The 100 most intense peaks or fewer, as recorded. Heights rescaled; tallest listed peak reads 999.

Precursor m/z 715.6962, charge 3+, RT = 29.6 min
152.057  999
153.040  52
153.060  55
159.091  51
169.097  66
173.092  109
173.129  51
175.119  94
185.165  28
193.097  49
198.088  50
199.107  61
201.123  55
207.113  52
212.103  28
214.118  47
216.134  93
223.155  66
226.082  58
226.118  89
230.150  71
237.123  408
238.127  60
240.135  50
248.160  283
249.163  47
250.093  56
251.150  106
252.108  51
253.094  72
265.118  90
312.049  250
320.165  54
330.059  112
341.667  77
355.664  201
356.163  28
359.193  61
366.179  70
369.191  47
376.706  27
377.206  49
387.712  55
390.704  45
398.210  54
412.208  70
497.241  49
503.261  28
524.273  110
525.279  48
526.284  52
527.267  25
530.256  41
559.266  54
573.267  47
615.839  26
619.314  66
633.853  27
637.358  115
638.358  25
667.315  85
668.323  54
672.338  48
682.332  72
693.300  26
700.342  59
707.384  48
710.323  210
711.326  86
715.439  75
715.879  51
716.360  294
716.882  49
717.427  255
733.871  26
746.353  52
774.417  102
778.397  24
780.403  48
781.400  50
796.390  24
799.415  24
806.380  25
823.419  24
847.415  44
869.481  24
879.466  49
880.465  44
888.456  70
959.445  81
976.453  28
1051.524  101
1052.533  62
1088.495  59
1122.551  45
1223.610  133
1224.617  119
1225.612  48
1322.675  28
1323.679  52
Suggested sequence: [+43.0058]-TANKDHLVTAYNHLFETK [near certain, 99%]
Molecular formula: C95H145N27O30; Mass error: +0.8 ppm; Explained intensity: 32%; Taxon: Homo sapiens; Measured neutral mass: 2144.067 Da; Order not fixed by the main ion series: T1-D5, T17-K18
Fragment matches: b2-H2O 198.088; y2-H2O 230.150; y2 248.160; y2+i 249.163; b6²⁺ 355.664; b6²⁺+i 356.163; y3-H2O 359.193; internal DHL 366.179; y3 377.206; y6²⁺ 387.712; b7²⁺ 412.208; b9-H2O²⁺ 503.261; y4 524.273; y4+i 525.279; internal HLFE 527.267; b5 573.267; y5 637.358; y5+i 638.358; a6 682.332; b6-NH3 693.300; b6 710.323; b6+i 711.326; b13-NH3²⁺ 746.353; y6 774.417; y13-NH3²⁺ 778.397; b7-NH3 806.380; y7 888.456; y8 1051.524; y8+i 1052.533; y9 1122.551; y10 1223.610; y10+i 1224.617; y10+2i 1225.612; y11 1322.675

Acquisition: Taxonomy: Homo sapiens. Experimental condition: material: lung tissue; clinical group: lung squamous cell carcinoma tumor; method: label-free LC-MS/MS, Q Exactive, basic reversed-phase fractionation; fraction: bRPLC fraction 05. Digestion protease: trypsin. Fragmentation was carried out by HCD.